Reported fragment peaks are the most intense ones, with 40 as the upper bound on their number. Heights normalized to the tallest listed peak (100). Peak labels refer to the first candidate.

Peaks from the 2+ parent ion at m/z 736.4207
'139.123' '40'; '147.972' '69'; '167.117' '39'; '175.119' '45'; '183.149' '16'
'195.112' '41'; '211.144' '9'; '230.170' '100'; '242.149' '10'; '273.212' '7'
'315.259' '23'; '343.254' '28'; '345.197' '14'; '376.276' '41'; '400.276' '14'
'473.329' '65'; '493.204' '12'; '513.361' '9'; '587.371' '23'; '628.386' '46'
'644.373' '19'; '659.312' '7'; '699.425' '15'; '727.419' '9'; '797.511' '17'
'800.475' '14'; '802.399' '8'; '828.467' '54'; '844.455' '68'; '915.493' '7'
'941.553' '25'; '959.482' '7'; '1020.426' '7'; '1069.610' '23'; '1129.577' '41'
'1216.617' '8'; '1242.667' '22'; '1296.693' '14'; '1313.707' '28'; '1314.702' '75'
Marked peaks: y1 175.119 | tag ion 230.170 | a1 315.259 | b1 343.254 | b2 400.276 | b3 513.361 | b4 628.386 | y5 644.373 | b5 699.425 | precursor-H2O++ 727.419 | a6 800.475 | b6 828.467 | y7 844.455 | b7 941.553 | y8 959.482 | b8 1069.610 | y10 1129.577
Putative peptide: [TMT6plex]-LGLDAELQVER [secure, 99%]
PTMs: a TMT 6/10/11-plex tag on the N-terminus
Precursor mass error: +1.6 ppm
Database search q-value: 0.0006
Protein's organism: Canis lupus
Measured neutral mass: 1470.827 Da
Termini: one end was not made by the enzyme
Order not shown by the fragments: V9-E10

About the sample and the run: This sample is of Canis lupus familiaris origin. Sample conditions: strain: MDCK-II. Peptides were generated by digestion with trypsin. Note that the instrument was Orbitrap Fusion Lumos.